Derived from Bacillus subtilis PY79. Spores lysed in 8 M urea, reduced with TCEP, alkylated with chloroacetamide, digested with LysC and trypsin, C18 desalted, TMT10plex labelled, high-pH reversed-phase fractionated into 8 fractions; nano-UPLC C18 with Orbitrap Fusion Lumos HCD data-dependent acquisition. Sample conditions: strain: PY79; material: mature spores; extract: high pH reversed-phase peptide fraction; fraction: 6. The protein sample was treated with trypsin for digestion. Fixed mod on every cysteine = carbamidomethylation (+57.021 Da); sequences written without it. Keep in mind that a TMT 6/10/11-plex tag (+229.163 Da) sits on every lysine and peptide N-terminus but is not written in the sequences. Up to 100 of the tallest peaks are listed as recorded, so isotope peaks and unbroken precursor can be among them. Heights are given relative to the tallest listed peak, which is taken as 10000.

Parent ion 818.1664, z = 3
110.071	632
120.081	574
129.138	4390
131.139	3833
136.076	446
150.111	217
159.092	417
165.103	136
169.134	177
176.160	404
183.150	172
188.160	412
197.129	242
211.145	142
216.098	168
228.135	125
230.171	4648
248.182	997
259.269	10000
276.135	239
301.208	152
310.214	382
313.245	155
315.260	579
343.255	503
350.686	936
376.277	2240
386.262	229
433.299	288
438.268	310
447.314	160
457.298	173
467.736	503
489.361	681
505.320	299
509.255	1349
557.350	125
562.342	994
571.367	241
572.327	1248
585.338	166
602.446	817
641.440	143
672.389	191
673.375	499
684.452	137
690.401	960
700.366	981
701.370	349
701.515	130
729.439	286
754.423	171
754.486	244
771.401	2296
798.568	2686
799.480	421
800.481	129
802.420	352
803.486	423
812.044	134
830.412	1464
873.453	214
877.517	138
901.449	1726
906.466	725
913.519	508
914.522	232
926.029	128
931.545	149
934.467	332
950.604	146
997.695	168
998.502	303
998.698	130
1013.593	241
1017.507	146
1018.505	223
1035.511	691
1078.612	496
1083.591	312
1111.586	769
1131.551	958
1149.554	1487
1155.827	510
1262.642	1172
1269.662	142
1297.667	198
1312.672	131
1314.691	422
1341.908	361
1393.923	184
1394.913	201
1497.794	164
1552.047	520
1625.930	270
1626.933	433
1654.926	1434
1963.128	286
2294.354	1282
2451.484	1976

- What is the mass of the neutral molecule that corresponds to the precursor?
  2451.477 Da, which is the difference m/z − 1.00728 multiplied by 3.

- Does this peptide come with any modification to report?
  No, nothing to report.

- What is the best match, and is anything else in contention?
  INDEEAPLWKPVLIK
Reliability: 0.99

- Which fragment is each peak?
  whole tag = 230.171 | reporter = 129.138 | reporter = 131.139 | y5 = 798.568 | y1 = 376.277 | b6 = 901.449 | b5 = 830.412 | b10 = 1654.926 | b3 = 572.327 | y3 = 602.446 | b8 = 1111.586 | y2 = 489.361 | a1 = 315.260 | y9 = 1552.047 | y6 = 1155.827 | b1 = 343.255 | a10 = 1626.933 | imm. W = 159.092 | int PVL = 310.214 | y7 = 1341.908 | a5 = 802.420 | a8 = 1083.591 | b7 = 998.502 | int PLWK = 754.486 | a6 = 873.453 | b9 = 1297.667 | b2 = 457.298 | int PLWKPV = 950.604 | y10 2+ = 812.044 | y4 = 701.515 | b12 2+ = 926.029
Likely interfering peptide: AHFDAYTNLIFQIQGEK, charge 3, m/z 818.45; its peaks: b2 = 438.268 | y2 = 505.320 | y3 = 562.342 | b3 = 585.338 | y4 = 690.401 | b4 = 700.366 | b5 = 771.401 | y5 = 803.486 | y6 = 931.545 | b6 = 934.467 | b7 = 1035.511 | y7 = 1078.612 | b8 = 1149.554 | b9 = 1262.642